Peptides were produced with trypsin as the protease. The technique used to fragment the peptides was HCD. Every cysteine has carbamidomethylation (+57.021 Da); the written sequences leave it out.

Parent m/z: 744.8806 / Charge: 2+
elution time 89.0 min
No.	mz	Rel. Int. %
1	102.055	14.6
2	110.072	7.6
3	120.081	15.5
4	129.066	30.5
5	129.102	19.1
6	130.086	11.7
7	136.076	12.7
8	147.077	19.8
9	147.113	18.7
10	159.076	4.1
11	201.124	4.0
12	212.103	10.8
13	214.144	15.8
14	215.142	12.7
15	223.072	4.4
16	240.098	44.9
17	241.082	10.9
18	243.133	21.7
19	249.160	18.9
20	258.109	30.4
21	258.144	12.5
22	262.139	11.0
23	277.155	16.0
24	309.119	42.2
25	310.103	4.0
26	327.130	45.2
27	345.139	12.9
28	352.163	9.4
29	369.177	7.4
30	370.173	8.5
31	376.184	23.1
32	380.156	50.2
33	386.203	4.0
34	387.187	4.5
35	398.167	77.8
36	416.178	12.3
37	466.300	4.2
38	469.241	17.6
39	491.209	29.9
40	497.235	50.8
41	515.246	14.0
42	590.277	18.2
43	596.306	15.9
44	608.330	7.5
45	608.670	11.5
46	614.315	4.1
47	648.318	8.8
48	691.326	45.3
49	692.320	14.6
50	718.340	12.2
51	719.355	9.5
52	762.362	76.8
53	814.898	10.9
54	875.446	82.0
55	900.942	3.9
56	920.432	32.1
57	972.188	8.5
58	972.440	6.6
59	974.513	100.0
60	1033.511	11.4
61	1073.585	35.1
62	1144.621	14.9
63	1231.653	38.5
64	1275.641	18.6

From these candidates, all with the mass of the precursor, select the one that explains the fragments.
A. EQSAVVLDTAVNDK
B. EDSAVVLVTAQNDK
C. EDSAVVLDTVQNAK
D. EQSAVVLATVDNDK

D

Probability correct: 99%
Identified fragments: 974.51 y9; 875.45 y8; 398.17 b4-H2O; 762.36 y7; 497.24 b5-H2O; 691.33 y6; 327.13 b3-H2O; 240.10 b2-H2O; 1231.65 y12; 1073.59 y10; 258.11 b2; 491.21 y4; 376.18 y3; 129.10 y1-H2O; 147.11 y1; 590.28 y5; 596.31 b6-H2O; 1144.62 y11; 102.06 a1; 515.25 b5; 345.14 b3; 258.14 internal SAV; 416.18 b4; 130.09 y1-NH3; 262.14 y2; 241.08 b2-NH3; 387.19 internal ATVD; 159.08 internal SA; 614.32 b6; 201.12 internal TV; 386.20 internal QSAV